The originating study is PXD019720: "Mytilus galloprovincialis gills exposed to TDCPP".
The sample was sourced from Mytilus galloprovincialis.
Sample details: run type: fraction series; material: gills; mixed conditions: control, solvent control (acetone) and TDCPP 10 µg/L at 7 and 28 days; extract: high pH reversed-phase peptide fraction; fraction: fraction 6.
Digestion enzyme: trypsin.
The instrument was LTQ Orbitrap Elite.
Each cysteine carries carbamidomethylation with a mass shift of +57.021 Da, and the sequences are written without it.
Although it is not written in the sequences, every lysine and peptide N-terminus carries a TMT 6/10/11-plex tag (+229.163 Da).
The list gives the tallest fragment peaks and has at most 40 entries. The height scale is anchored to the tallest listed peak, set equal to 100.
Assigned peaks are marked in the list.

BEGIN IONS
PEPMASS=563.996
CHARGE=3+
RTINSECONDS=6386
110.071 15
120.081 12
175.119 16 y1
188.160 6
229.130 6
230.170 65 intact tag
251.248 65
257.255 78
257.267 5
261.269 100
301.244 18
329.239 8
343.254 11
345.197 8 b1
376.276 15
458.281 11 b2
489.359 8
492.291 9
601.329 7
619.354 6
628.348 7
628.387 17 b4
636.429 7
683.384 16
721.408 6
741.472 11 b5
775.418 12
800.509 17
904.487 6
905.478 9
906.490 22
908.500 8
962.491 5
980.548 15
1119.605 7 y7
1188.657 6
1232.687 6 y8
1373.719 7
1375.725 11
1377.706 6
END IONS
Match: DLLGLCEQKR [90%]
PTMs: only the fixed ones; Chemical formula: C67[13C]8H130N18[15N]2O21S; Monoisotopic mass: 1688.9649 Da; Cleavages seen: 6 of 9; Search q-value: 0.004; From protein: Exportin-1 (MGAL_10B000460, A0A8B6D588)